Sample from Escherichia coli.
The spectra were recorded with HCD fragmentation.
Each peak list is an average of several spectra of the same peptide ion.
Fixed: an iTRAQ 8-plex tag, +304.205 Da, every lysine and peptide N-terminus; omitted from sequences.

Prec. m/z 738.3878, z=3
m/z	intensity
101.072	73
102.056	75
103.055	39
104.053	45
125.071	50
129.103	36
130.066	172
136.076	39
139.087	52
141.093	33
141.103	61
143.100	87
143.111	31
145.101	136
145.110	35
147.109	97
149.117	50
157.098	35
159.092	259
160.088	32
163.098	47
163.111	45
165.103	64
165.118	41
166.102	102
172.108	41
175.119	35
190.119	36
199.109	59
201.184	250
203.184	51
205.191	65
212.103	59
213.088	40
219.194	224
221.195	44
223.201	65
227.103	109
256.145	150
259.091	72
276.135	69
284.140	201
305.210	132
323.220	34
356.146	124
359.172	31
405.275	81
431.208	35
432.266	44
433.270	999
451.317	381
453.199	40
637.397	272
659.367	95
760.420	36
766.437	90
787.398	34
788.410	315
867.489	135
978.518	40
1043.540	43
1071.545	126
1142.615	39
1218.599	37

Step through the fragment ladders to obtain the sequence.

Precursor at m/z 738.3878 and 3+, hence neutral mass 2212.142 Da.

Series: y; read from: C-terminus; start: water plus a proton (19.018):
y1 451.317: +432.299 = K(+304.21)
y2 637.397: +186.080 = W
y3 766.437: +129.040 = E
y4 867.489: +101.052 = T
y6 1142.615: +275.126 = a gap that could be F + Q
From the last y ion up to MH+: 1070.53 = an unassigned stretch

The b-ion series, read from the N-terminus, with a start of 1.007 (one proton):
b1 433.270: +432.263 = Q with the terminal +304.21
b3 659.367: +226.097 = a gap that could be E + P
b4 788.410: +129.043 = E
b6 1071.545: +283.135 = a gap that could be P + W
b7 1218.599: +147.054 = F

The complement of y 867.489 lies 128.07 from b 1218.599: Q

So far the sequence reads Q[226.097 Da]E[283.135 Da]FQTEWK, with masses in place of the unread parts.

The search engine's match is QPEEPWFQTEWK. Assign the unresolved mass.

226.097 = PE (calculated 226.095)
283.135 = PW (calculated 283.132)
Calculated mass 2212.141 Da; observed 2212.142 Da.

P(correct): 99%
Explained peaks:
m/z 451.317: y1
m/z 637.397: y2
m/z 766.437: y3
m/z 867.489: y4
m/z 1142.615: y6
m/z 433.270: b1
m/z 659.367: b3
m/z 788.410: b4
m/z 1071.545: b6
m/z 1218.599: b7
m/z 978.518: y5-NH3
m/z 405.275: a1
m/z 760.420: a4
m/z 1043.540: a6
m/z 199.109: int(PE-CO)
m/z 227.103: int(PE)
m/z 256.145: int(PW-CO)
m/z 259.091: int(EE)
m/z 276.135: int(FQ)
m/z 284.140: int(PW)
m/z 356.146: int(PEE)
m/z 431.208: int(PWF)
m/z 453.199: int(PEEP)
m/z 101.072: imm Q
m/z 102.056: imm E
m/z 159.092: imm W
m/z 305.210: intact tag